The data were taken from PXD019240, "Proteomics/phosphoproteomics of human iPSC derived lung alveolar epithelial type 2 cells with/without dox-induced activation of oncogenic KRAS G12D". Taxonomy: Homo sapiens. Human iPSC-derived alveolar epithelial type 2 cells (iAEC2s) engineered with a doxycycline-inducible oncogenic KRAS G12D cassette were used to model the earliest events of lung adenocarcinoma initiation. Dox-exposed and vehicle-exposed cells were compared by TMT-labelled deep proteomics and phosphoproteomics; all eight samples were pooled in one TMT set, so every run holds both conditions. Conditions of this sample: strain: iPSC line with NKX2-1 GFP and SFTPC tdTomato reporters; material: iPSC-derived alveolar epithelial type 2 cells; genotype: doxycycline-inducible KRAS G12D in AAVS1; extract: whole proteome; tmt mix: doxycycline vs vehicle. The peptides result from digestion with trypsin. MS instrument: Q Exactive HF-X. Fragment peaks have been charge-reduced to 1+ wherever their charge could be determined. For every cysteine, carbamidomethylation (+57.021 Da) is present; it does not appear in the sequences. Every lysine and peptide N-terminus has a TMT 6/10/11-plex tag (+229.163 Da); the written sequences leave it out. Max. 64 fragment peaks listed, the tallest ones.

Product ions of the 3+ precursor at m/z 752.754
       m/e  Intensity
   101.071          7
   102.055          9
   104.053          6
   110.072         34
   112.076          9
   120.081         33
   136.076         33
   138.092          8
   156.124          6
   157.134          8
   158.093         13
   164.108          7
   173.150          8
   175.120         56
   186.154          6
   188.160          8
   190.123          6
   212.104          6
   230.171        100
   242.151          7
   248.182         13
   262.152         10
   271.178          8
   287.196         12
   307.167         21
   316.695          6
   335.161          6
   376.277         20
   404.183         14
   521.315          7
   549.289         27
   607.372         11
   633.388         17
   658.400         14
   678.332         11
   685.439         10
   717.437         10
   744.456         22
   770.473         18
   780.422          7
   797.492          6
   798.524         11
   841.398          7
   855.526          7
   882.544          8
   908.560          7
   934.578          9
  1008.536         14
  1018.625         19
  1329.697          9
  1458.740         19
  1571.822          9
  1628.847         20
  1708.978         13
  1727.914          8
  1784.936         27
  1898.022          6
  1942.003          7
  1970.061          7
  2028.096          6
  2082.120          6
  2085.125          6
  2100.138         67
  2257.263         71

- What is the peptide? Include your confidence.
  1. GFDEYMKELGVGIALR (99%)

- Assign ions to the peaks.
  102.055 -> imm(E), 104.053 -> imm(M), 120.081 -> imm(F), 136.076 -> imm(Y), 158.093 -> y1-NH3, 175.120 -> y1, 230.171 -> tag ion, 242.151 -> internal GIA, 271.178 -> y2-NH3, 287.196 -> b1, 549.289 -> b3, 678.332 -> b4, 685.439 -> y7, 798.524 -> y8, 841.398 -> b5, 1329.697 -> b7, 1458.740 -> b8, 1571.822 -> b9, 1628.847 -> b10, 1727.914 -> b11, 1784.936 -> b12, 1898.022 -> b13, 1970.061 -> y15

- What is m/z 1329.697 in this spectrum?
  The identity of the m/z 1329.697 peak is b7: the first 7 residues (GFDEYMK), charge 1+.

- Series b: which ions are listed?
  b1, b3, b4, b5, b7, b8, b9, b10, b11, b12 and b13.

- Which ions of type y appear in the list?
  y1, y7, y8 and y15.

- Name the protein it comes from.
  Fatty acid-binding protein 5 (FABP5, Q01469), residues 18 to 33.